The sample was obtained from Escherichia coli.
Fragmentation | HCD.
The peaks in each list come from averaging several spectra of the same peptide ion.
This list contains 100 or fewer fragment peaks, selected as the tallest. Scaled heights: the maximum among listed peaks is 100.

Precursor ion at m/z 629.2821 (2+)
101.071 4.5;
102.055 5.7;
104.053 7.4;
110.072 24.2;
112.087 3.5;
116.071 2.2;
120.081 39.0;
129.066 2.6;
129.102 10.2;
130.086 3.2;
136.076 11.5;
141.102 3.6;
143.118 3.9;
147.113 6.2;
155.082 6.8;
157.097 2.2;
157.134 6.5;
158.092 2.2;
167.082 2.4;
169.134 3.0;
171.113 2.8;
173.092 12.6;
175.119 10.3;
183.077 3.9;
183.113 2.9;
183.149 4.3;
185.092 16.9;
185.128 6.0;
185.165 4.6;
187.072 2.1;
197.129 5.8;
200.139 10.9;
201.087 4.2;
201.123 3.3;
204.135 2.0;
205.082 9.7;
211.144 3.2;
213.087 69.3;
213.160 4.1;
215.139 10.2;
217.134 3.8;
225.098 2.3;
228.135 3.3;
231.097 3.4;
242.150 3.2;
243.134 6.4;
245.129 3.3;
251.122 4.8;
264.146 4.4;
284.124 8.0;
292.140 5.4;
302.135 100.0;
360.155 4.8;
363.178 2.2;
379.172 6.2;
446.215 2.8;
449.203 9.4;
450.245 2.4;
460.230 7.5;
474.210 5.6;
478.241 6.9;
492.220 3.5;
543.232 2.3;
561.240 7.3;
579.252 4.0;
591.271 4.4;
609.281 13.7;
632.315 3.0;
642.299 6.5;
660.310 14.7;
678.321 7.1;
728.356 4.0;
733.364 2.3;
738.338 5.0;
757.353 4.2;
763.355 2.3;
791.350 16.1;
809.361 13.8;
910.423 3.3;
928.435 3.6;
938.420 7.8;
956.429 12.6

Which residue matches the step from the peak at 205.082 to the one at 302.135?
They sit 97.053 apart, and that matches proline (P) (residue mass 97.053).

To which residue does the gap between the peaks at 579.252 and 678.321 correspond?
Observed difference: 99.069. Matching residue: valine (V). Residue mass: 99.068.

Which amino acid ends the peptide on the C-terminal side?
It is alanine (A).

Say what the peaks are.
102.055,a1
104.053,Imm-M
110.072,Imm-H
120.081,Imm-F
155.082,int PG
173.092,a2
183.077,b2-18
185.092,int PD-28
187.072,y2-18
201.087,b2
205.082,y2
213.087,int PD
217.134,int FP-28
225.098,int HS
245.129,int FP
284.124,y3-18
292.140,int PGH
302.135,y3
360.155,int FPD
363.178,int APGH
379.172,int PGHS
449.203,y4
474.210,b5-18
478.241,int PGHSV
492.220,b5
561.240,b6-18
579.252,b6
609.281,int PGHSVM
660.310,b7-18
678.321,b7
791.350,b8-18
809.361,b8
928.435,a9
938.420,b9-18
956.429,b9

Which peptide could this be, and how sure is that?
1. EAPGHSVMFPDA: confident, 99%

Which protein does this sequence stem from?
High-affinity choline transport protein (betT, P0ABC9), residues 666 to 677.

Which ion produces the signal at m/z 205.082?
The ion observed at m/z 205.082 is y2. It represents the last 2 residues (DA), charge 1+.

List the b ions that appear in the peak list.
b2, b5, b6, b7, b8 and b9.